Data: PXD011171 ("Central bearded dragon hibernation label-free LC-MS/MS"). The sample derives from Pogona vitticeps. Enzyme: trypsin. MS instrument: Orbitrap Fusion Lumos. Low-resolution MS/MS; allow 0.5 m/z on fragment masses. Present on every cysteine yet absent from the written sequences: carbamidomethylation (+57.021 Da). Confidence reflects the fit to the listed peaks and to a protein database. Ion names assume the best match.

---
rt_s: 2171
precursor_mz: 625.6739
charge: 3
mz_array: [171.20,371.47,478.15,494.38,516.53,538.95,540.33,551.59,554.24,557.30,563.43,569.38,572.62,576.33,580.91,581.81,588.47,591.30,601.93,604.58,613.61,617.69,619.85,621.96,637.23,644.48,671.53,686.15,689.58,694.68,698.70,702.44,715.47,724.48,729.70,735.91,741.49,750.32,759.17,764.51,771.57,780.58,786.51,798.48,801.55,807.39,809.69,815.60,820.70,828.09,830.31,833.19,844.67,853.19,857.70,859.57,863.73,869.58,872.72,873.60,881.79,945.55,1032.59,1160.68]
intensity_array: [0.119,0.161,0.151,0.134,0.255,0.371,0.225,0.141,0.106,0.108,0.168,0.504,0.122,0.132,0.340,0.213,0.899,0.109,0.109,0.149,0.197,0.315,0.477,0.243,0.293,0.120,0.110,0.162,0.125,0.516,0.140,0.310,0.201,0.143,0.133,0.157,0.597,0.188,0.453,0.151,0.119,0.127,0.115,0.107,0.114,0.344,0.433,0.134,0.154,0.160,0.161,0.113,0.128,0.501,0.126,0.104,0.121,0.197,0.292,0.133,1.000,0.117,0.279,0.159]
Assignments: 644.48 = y6, 741.49 = y7, 371.47 = y7(2+), 869.58 = y8, 1032.59 = y9, 1160.68 = y10, 580.91 = y10(2+), 694.68 = y12(2+), 759.17 = y13(2+), 809.69 = y14(2+), 540.33 = y14(3+), 853.19 = y15(2+), 569.38 = y15(3+), 881.79 = y16(2+), 588.47 = y16(3+), 171.20 = b2, 715.47 = b7, 801.55 = b15(2+), 724.48 = y7-NH3, 872.72 = y16-H2O(2+), 671.53 = b12-H2O(2+), 619.85 = precursor-H2O(3+)
Putative IDs:
#1 IGSTENIKYQPKGGQVR - firm
Calculated mass: 1874.0010 Da | Cleavages seen: 11 of 16 | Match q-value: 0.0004 | Source protein: Microtubule-associated protein (MAP2, A0A6J0SJ26) | Species: Pogona vitticeps | Order not shown by the fragments: N6-I7, K12-Q15, V16-R17